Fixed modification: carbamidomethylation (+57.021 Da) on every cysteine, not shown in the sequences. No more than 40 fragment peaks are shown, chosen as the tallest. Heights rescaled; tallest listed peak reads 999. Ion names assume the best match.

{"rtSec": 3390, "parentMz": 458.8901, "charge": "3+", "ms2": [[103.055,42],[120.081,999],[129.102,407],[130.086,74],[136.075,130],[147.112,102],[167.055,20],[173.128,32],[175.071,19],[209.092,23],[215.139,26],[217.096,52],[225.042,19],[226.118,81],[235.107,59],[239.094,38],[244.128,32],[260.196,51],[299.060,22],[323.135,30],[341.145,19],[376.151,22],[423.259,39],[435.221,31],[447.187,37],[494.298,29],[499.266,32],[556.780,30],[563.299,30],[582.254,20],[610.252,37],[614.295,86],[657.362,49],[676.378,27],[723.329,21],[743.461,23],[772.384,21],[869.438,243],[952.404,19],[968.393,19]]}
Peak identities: 147.112 [y1]; 260.196 [y2]; 423.259 [y3]; 494.298 [y4]; 657.362 [y5]; 772.384 [y6]; 869.438 [y7]; 435.221 [y7^2]; 499.266 [y8^2]; 556.780 [y9^2]; 614.295 [y10^2]; 952.404 [b8]; 129.102 [y1-H2O]; 130.086 [y1-NH3]; 235.107 [a2]; 244.128 [internal-DK]; 376.151 [internal-PDY]; 447.187 [internal-PDYA]; 610.252 [internal-PDYAY]; 723.329 [internal-PDYAYL]; 120.081 [immonium F]; 136.075 [immonium Y]
Top hit: FDDKPDYAYLK
Est. probability: 99%
PTMs: none; Explained intensity: 83%; Bonds covered: 10 of 10; Precursor neutral mass: 1373.648 Da

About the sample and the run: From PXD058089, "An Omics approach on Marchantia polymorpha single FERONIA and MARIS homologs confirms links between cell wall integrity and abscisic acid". Taxonomy: Marchantia polymorpha. Experimental condition: run type: fraction series; material: thallus with rhizoids; pooled conditions: Tak-1, Tak-2, Mpfer-1, Mpmri-1; extract: strong cation exchange fractionation; fraction: SCX fraction 7. Protein cleavage by trypsin. Acquisition: HCD on Q Exactive Plus.